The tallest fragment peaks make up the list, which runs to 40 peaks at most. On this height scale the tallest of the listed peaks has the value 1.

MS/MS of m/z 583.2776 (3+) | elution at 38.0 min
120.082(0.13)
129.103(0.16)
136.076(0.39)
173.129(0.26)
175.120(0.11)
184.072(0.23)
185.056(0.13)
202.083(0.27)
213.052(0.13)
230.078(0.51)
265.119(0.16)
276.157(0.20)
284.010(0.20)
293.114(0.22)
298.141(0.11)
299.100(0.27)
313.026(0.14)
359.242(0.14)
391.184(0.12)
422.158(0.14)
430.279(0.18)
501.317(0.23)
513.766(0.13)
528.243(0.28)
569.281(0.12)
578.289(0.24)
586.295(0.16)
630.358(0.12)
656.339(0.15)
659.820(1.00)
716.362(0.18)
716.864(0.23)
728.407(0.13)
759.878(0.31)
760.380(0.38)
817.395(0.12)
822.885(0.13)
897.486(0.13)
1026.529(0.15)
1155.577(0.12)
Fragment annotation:
mz,ion
136.076,imm(Y)
202.083,a2
213.052,b2-NH3
230.078,b2
265.119,int YE-CO
276.157,y2
293.114,int YE
299.100,b3-H2O
391.184,y3
422.158,int YEE
513.766,y8++
528.243,y4
569.281,y9-H2O++
578.289,y9++
656.339,y5
659.820,y10++
716.362,y11++
716.864,y11++ M+1
759.878,y12++
760.380,y12++ M+1
817.395,y13++
897.486,y7
1026.529,y8
1155.577,y9
Top candidate: NDSIYEELQKHDKE
Estimated confidence: 99%
Modifications: none | Elemental formula: C74H114N20O29 | Theoretical neutral mass: 1746.8061 Da | Share of listed intensity explained: 70% | Bonds covered: 11 of 13 | Protein match: Bis(5'-adenosyl)-triphosphatase (FHIT, P49789) | Residues: 110-123 | Measured neutral mass: 1746.811 Da | Order not shown by the fragments: L8-Q9, K13-E14

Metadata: Taxonomy: Homo sapiens. These are HCD spectra.